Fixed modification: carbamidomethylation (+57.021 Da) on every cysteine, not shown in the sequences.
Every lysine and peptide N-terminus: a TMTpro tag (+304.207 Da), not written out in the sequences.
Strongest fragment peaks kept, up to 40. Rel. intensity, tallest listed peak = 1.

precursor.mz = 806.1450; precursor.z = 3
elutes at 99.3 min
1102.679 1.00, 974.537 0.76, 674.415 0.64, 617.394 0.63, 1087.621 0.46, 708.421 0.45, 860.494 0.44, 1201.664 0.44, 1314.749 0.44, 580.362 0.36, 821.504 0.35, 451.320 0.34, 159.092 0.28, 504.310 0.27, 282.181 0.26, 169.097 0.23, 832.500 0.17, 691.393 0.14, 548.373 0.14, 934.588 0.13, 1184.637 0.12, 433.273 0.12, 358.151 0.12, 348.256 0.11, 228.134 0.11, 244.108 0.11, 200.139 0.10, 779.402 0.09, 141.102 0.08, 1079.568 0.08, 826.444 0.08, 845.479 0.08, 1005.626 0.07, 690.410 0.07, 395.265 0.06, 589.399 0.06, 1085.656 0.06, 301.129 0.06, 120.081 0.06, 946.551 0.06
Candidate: QAIGWNINIPALLQEK (99%)
Chemical formula: C99[13C]14H184N24[15N]4O29
Explained intensity: 93%
Bond coverage: 15 of 15
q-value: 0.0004
Protein match: WD repeat-containing protein 37 (Wdr37, A0ABK0LE87)
Position in protein: 481-496
Species: Rattus norvegicus
Residues the ladder does not order: none
Assignments:
1102.679 1.00 y7, 974.537 0.76 b6, 674.415 0.64 b4, 617.394 0.63 b3, 1087.621 0.46 b7, 708.421 0.45 y3, 860.494 0.44 b5, 1201.664 0.44 b8, 1314.749 0.44 b9, 580.362 0.36 y2, 821.504 0.35 y4, 451.320 0.34 y1, 159.092 0.28 immonium W, 504.310 0.27 b2, 282.181 0.26 internal IPA, 169.097 0.23 internal PA, 832.500 0.17 a5, 691.393 0.14 y3-NH3, 548.373 0.14 unknown, 934.588 0.13 y5, 1184.637 0.12 b8-NH3, 433.273 0.12 b1, 358.151 0.12 internal GWN, 348.256 0.11 unknown, 228.134 0.11 internal NI, 244.108 0.11 internal GW, 200.139 0.10 internal NI-CO, 779.402 0.09 unknown, 141.102 0.08 internal PA-CO, 1079.568 0.08 unknown, 826.444 0.08 unknown, 845.479 0.08 unknown, 1005.626 0.07 y6, 690.410 0.07 y3-H2O, 395.265 0.06 internal IPAL, 589.399 0.06 a3, 1085.656 0.06 y7-NH3, 301.129 0.06 internal WN, 120.081 0.06 unknown, 946.551 0.06 unknown

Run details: The sample was taken from Rattus norvegicus. Recorded for this sample: material: hippocampus; time: young adult (8 weeks old at start); tmt mix: ethanol gavage and water gavage rats; fraction: 18. Cleavage enzyme: trypsin. Which instrument? Q Exactive HF.